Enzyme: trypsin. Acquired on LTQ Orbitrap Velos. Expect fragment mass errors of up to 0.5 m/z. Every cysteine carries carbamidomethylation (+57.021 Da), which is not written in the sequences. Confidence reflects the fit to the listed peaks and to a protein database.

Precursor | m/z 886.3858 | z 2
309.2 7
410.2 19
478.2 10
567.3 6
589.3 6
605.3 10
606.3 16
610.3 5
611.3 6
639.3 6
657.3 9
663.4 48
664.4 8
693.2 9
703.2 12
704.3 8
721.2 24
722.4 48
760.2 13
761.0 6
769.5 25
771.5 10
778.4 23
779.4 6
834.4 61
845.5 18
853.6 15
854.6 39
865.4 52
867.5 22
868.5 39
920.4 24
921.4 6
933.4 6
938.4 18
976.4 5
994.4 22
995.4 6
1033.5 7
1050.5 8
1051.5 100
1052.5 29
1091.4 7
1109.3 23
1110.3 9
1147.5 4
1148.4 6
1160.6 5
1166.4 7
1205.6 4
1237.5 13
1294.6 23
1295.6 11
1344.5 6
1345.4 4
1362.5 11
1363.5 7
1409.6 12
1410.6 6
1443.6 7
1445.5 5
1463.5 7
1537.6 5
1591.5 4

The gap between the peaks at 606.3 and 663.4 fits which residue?
Taking the difference yields 57.1, in agreement with glycine (G), residue mass 57.0.

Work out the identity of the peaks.
309.2 -> y3 +GAR[+6.0201], 410.2 -> y4 +T, 606.3 -> y6 +PV, 663.4 -> y7 +G, 778.4 -> y8 +D, 865.4 -> y9 +S, 994.4 -> y10 +E, 1051.5 -> y11 +G, 1237.5 -> y12 +W, 1294.6 -> y13 +G, 1409.6 -> y14 +D, 1537.6 -> y15 +Q, 769.5 -> y15++, 478.2 -> b4, 721.2 -> b6 +GW, 1109.3 -> b10, 1166.4 -> b11 +G, 1362.5 -> b13 +PV, 1463.5 -> b14 +T, 1591.5 -> b16 +GA, 589.3 -> y6-NH3, 1033.5 -> y11-H2O, 610.3 -> y12-H2O++, 703.2 -> b6-H2O, 760.2 -> b7-H2O, 1091.4 -> b10-H2O, 1148.4 -> b11-H2O, 1344.5 -> b13-H2O, 1445.5 -> b14-H2O, 693.2 -> a6, 664.4 -> y7 isotope, 761.0 -> b7-H2O isotope, 779.4 -> y8 isotope, 995.4 -> y10 isotope, 1052.5 -> y11 isotope, 1110.3 -> b10 isotope, 1295.6 -> y13 isotope, 1363.5 -> b13 isotope, 1410.6 -> y14 isotope

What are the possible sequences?
SM[+15.9949]QDGWGESDGPVTGAR[+6.0201] (0.99)

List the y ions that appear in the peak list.
y3, y4, y6, y7, y8, y9, y10, y11, y12, y13, y14 and y15.

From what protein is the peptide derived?
Trinucleotide repeat-containing gene 6B protein (TNRC6B, Q9UPQ9), residues 992 to 1008.

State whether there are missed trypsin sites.
It has none.

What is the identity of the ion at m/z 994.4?
You are looking at y10 at m/z 994.4, which corresponds to the last 10 residues (ESDGPVTGAR), charge 1+.